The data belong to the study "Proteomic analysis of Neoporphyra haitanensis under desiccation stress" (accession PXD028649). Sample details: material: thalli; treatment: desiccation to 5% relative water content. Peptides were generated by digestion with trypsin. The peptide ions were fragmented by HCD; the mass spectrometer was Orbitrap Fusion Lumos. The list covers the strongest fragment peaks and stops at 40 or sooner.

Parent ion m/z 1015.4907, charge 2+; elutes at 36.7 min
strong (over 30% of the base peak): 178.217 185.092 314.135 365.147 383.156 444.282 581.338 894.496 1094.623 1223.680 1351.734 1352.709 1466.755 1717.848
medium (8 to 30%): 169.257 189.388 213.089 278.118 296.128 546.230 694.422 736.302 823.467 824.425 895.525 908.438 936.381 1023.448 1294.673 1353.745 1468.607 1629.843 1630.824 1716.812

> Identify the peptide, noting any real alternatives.
* DPTSYDGAESIAELHPSIK 99%

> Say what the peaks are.
444.28 y4; 1351.73 y13; 1466.76 y14; 1094.62 y10; 581.34 y5; 383.16 b4-H2O; 894.50 y8; 1223.68 y11; 314.14 b3; 185.09 a2; 823.47 y7; 213.09 b2; 1629.84 y15; 694.42 y6; 296.13 b3-H2O; 1716.81 y16; 546.23 b5-H2O

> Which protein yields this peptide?
Photosystem II extrinsic protein V (psbV, Q8WKF2, Pyropia yezoensis), residues 104 to 122 (not unique: other genes encoding it, 1).

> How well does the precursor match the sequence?
Compared with the calculated m/z (1015.4893), the error amounts to +1.4 ppm.